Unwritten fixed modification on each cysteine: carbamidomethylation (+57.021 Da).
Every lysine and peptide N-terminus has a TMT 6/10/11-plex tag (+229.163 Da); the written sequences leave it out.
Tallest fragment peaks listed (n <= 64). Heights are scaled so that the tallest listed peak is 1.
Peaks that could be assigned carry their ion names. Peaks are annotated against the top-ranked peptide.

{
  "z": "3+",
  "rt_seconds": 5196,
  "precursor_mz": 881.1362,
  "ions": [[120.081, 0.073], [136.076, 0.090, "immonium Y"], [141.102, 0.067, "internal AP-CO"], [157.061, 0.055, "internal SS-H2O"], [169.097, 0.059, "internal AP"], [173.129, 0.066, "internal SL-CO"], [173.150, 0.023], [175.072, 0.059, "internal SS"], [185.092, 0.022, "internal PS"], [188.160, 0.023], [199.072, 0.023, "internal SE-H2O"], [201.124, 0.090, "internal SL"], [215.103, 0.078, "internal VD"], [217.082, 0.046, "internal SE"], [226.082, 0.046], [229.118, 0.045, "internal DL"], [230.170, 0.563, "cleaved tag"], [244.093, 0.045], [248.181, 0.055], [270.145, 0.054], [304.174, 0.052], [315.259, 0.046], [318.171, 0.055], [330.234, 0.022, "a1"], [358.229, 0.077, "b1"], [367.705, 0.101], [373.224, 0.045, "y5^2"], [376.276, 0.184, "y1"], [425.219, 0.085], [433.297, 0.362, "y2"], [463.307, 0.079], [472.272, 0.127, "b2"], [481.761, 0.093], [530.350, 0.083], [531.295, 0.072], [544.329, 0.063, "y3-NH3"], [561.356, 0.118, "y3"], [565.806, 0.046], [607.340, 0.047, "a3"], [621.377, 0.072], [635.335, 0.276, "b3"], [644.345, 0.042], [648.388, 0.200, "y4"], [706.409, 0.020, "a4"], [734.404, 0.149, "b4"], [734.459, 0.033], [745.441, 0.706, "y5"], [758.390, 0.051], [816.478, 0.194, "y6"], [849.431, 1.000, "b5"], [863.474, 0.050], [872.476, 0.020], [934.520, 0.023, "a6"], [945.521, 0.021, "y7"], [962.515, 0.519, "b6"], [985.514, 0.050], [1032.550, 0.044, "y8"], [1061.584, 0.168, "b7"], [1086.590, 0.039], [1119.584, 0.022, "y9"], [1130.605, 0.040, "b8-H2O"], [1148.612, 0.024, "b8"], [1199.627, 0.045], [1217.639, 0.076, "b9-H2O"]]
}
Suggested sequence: QNYVDLVSSLSSSSEAPSQGK, probability 90%
PTMs: only the fixed ones
Formula: C107[13C]8H187N27[15N]2O41
Precursor mass error: +8.3 ppm
Explained intensity: 80%
Protein: Enoyl-CoA delta isomerase 2 (Eci2, Q9WUR2)
Residues: 107-127
Organism: Mus musculus
Precursor neutral mass: 2640.387 Da
Residues the ladder does not order: S9-S12

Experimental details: The analysed material came from Mus musculus. Digested with trypsin. Measured on Q Exactive HF.